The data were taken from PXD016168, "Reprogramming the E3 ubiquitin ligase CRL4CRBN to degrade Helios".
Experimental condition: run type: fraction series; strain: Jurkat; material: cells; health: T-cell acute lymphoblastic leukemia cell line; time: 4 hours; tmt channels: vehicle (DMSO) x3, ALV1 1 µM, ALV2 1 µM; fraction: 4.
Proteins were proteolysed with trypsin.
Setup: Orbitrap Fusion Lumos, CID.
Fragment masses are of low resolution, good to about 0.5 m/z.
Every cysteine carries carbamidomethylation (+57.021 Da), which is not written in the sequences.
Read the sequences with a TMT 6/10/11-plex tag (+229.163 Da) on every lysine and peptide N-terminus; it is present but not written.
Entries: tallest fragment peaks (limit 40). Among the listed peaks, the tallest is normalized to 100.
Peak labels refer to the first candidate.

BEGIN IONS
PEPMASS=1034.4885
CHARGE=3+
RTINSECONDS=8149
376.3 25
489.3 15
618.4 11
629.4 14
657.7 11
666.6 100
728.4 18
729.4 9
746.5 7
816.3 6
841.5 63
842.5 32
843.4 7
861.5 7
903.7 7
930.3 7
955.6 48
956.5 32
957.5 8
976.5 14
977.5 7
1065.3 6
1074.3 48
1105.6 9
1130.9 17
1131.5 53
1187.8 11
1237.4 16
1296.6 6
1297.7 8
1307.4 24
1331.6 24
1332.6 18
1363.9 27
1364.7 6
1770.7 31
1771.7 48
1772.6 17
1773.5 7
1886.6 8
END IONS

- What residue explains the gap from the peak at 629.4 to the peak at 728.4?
  The spacing comes out at 99.0. That corresponds to valine (V), residue mass 99.1.

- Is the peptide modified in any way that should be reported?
  The answer is no.

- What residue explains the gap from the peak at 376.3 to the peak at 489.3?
  With a residue mass of 113.1, leucine or isoleucine (L/I) matches the gap of 113.0.

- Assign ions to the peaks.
  m/z 376.3: y1
m/z 489.3: y2
m/z 618.4: y3
m/z 746.5: y4
m/z 861.5: y5
m/z 976.5: y6
m/z 1105.6: y7
m/z 1331.6: y9
m/z 666.6: y9++
m/z 903.7: y13++
m/z 1074.3: y16++
m/z 1130.9: y17++
m/z 1187.8: y18++
m/z 1237.4: y19++
m/z 629.4: b4
m/z 728.4: b5
m/z 841.5: b6
m/z 955.6: b7
m/z 1296.6: b10
m/z 1770.7: b14
m/z 1307.4: b21++
m/z 1363.9: b22++
m/z 842.5: b6 13C
m/z 956.5: b7 13C
m/z 977.5: y6 13C
m/z 1332.6: y9 13C

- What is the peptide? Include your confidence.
  GGWVVINPDEDDDEPEEDDQEIK, confident

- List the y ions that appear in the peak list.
  y1, y2, y3, y4, y5, y6, y7, y9, y13, y16, y17, y18 and y19.